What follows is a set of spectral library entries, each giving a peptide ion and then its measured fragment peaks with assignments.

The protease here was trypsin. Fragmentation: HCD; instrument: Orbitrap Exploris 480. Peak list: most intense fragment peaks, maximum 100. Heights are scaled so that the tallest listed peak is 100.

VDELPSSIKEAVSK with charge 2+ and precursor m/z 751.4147
102.06	3	imm. E
110.07	2	?
116.18	4	?
116.29	2	?
129.10	14	y1-18
130.09	2	y1-17
136.08	1	?
147.11	5	y1
169.10	1	?
177.68	1	?
185.09	1	?
187.11	4	a2
192.69	1	?
197.13	1	?
199.34	1	?
215.10	27	b2
215.14	3	internal EL-28
216.14	1	y2-18
226.12	2	?
234.15	10	y2
243.14	2	internal EL
245.08	7	internal DE
257.33	1	?
316.15	4	a3
333.22	1	y3
344.15	64	b3
344.20	2	?
358.16	8	internal DEL
386.16	1	?
404.26	3	y4
411.23	2	?
429.24	7	a4
457.23	11	b4
513.31	2	internal PSSIK
514.30	2	y10-18^2
515.29	1	y5-18
516.24	1	?
523.30	43	y10^2
533.30	4	y5
579.84	13	y11^2
580.25	3	?
580.76	4	?
635.36	3	y12-18^2
637.31	2	?
637.80	1	?
642.35	2	internal PSSIKE
644.36	5	y12^2
661.39	6	y6
701.88	6	y13^2
713.39	5	?
742.41	5	precursor-18^2
742.89	2	precursor-17^2
774.48	3	y7
776.40	2	?
776.89	1	?
784.46	2	?
812.46	14	?
834.41	1	?
861.52	4	y8
899.50	4	?
948.54	8	y9
1027.58	6	y10-18
1045.30	2	?
1045.35	1	?
1045.59	100	y10
1098.57	2	b10
1158.69	4	y11
1169.63	2	b11
1172.65	2	?
1268.69	4	b12
1287.74	3	?
Posterior probability: 99%

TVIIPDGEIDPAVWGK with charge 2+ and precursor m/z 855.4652
101.07	5	?
110.07	5	?
112.01	2	?
120.08	6	?
129.10	19	y1-18
130.09	3	y1-17
136.08	6	?
143.12	3	internal AV-28
169.10	2	internal PA
171.11	3	internal AV
173.13	21	a2
175.12	6	?
185.13	3	?
186.32	3	?
187.15	4	?
193.52	3	?
199.18	13	internal II-28
201.12	82	b2
204.14	3	y2
212.11	4	?
213.09	5	internal PD
216.10	3	?
226.12	3	?
227.18	3	internal II
228.14	3	?
269.19	7	?
296.20	3	b3-18
314.17	2	?
314.21	100	b3
314.26	4	?
323.79	3	?
349.21	4	?
356.22	3	?
390.21	12	y3
399.15	5	internal PDGE
399.30	6	a4
427.30	6	b4
496.28	4	?
512.24	4	internal PDGEI
538.78	4	?
620.28	3	?
627.26	13	internal PDGEID
642.32	27	y12^2
657.38	42	y6
659.37	5	?
682.34	4	?
698.87	5	y13^2
699.37	8	y13^2+i
740.40	17	?
772.41	10	y7
795.36	7	?
809.44	3	?
838.41	3	?
885.49	6	y8
894.42	16	?
921.43	3	?
939.46	5	?
1071.56	7	y10
1072.55	6	?
1080.52	11	?
1105.57	4	?
1118.53	9	?
1186.58	9	y11
1283.63	78	y12
1396.71	5	y13
1397.72	5	y13+i
Posterior probability: 99%

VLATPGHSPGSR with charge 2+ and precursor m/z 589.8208
110.07	4	imm. H
124.85	2	?
127.09	2	?
129.10	6	?
136.08	3	?
139.72	2	?
147.11	2	?
173.09	8	internal AT
175.12	4	y1
185.13	3	internal LA
185.17	28	a2
213.16	27	b2
284.20	22	b3
320.66	4	y6^2
329.20	4	?
334.18	2	?
349.17	4	y7^2
366.69	3	?
367.24	3	b4-18
385.25	7	b4
388.70	5	y8-18^2
397.70	45	y8^2
416.23	11	y4
426.22	3	?
439.22	4	y9-18^2
448.22	19	y9^2
453.22	2	?
474.74	15	y10-18^2
475.76	2	?
483.74	7	y10^2
484.24	2	?
503.26	13	y5
531.28	7	y11-18^2
540.29	9	y11^2
540.80	3	?
557.26	3	?
580.82	17	precursor-18^2
584.33	2	?
595.30	7	?
640.32	4	y6
668.56	2	?
697.34	9	y7
732.37	5	?
746.01	3	?
777.38	3	?
794.20	4	?
794.39	100	y8
895.44	14	y9
948.48	3	?
966.48	31	y10
Posterior probability: 99%

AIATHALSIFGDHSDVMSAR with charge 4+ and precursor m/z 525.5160
110.07	39	imm. H
120.08	16	imm. F
138.07	2	?
145.10	4	internal AT-28
157.12	2	?
157.13	100	a2
158.09	2	y1-17
173.09	3	internal AT
173.13	6	internal LS-28
175.12	8	y1
181.11	3	internal HA-28
185.13	21	b2
185.16	9	?
201.13	5	internal LS
209.10	8	internal HA
213.16	3	?
214.16	2	?
225.10	3	internal HS
239.12	7	internal TH
248.12	3	?
254.15	2	internal ALS-18
266.12	3	?
272.16	5	internal ALS
274.13	3	?
292.14	7	internal ATH-18
310.11	3	internal GDH
310.15	20	internal ATH
320.13	2	internal FGD
322.19	3	internal HAL
325.71	2	?
333.19	8	y3
353.20	2	?
367.24	2	?
381.19	16	internal ATHA
403.24	2	?
429.19	2	?
442.71	3	y8-18^2
451.71	18	y8^2
464.23	10	y4
466.28	4	a5
476.26	2	b5-18
489.74	3	?
494.27	10	b5
495.28	2	?
500.22	2	y9-18^2
509.23	6	y9^2
516.29	2	?
528.73	5	y10-18^2
537.74	20	y10^2
563.30	17	y5
565.31	7	b6
566.81	9	?
575.62	9	?
581.31	6	?
581.62	50	y16^3
590.77	2	?
602.27	6	y11-18^2
603.96	3	?
604.29	2	?
609.63	3	?
611.27	52	y11^2
612.62	6	?
615.30	11	y17^3
623.35	5	?
624.31	2	?
626.97	2	?
632.98	12	?
638.98	30	y18^3
639.31	39	y18^3+i
667.81	9	y12^2
676.38	5	?
676.67	6	y19^3
676.82	3	?
677.34	5	?
678.32	17	y6
679.33	4	?
680.35	4	?
680.86	16	?
702.32	3	y13-18^2
711.33	27	y13^2
726.35	2	?
730.40	5	?
747.41	5	b8-18
758.87	5	y14-18^2
765.36	33	y7
767.88	29	y14^2
794.39	8	y15-18^2
803.39	28	y15^2
805.46	2	?
831.48	3	?
841.43	4	?
871.92	7	y16^2
902.42	10	y8
960.52	3	?
1013.50	3	?
1017.44	2	y9
1074.46	14	y10
1221.54	10	y11
1223.53	2	?
1334.61	2	y12
Posterior probability: 99%